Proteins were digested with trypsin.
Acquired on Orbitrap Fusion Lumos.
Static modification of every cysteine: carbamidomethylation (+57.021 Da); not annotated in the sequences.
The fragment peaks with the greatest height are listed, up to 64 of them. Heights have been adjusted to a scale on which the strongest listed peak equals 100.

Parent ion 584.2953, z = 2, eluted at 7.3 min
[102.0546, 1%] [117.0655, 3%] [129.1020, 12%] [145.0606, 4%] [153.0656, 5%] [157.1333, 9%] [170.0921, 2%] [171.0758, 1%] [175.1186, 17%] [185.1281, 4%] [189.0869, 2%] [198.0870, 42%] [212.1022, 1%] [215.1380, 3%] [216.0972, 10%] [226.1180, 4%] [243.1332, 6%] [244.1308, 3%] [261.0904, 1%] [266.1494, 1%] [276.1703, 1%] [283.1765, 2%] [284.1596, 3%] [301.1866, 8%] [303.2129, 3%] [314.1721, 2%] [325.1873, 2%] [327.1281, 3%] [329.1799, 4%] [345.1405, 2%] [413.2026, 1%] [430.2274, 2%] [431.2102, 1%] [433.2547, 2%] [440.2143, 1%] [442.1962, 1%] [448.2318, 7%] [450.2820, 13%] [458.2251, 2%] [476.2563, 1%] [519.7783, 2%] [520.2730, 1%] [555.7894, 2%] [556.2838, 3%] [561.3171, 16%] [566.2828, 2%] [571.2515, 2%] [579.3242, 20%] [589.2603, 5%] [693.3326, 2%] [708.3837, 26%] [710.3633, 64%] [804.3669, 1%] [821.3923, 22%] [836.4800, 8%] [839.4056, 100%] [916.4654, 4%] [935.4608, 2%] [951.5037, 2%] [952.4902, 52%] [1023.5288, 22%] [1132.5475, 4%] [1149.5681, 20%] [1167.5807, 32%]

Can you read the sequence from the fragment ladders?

A neutral mass of 1166.576 Da follows from the precursor at m/z 584.2953 with charge 2+.

From the C-terminus, the y series, with water plus one proton (19.018) as its origin:
y1 175.1186: +156.1008 = R
y2 303.2129: +128.0943 = K
y3 450.2820: +147.0691 = F
y4 579.3242: +129.0422 = E
y5 710.3633: +131.0391 = M
y6 839.4056: +129.0423 = E
y7 952.4902: +113.0846 = L/I
y8 1023.5288: +71.0386 = A
Step from the last y ion to MH+: 144.05 = a gap that could be G + S

b-ion series, N-terminus onward, starting at 1.007 (a proton):
b2 145.0606: +144.0533 = a gap that could be G + S
b3 216.0972: +71.0366 = A
b4 329.1799: +113.0827 = L/I
b5 458.2251: +129.0452 = E
b6 589.2603: +131.0352 = M

From these steps alone: [gap 144.0533]ALEMEFKR. Read L as L or I.

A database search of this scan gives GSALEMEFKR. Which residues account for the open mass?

Gap 144.0533 -> GS (144.053)
Calculated mass 1166.575 Da; observed 1166.576 Da.

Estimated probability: 99%
Matched peaks: y6 839.4056, y5 710.3633, y7 952.4902, b3-H2O 198.0870, p 1167.5807, y6-H2O 821.3923, y8 1023.5288, y4 579.3242, y1 175.1186, y4-H2O 561.3171, y3 450.2820, b3 216.0972, int AL-CO 157.1333, a4 301.1866, int LE 243.1332, b6 589.2603, int AL 185.1281, b4 329.1799, b2 145.0606, int LE-CO 215.1380, y2 303.2129, a2 117.0655, a5 430.2274, y5-NH3 693.3326, int ALE 314.1721, y7-NH3 935.4608, b6-H2O 571.2515, b5 458.2251, y3-NH3 433.2547, int EM 261.0904, int FK 276.1703, E immonium 102.0546, b5-H2O 440.2143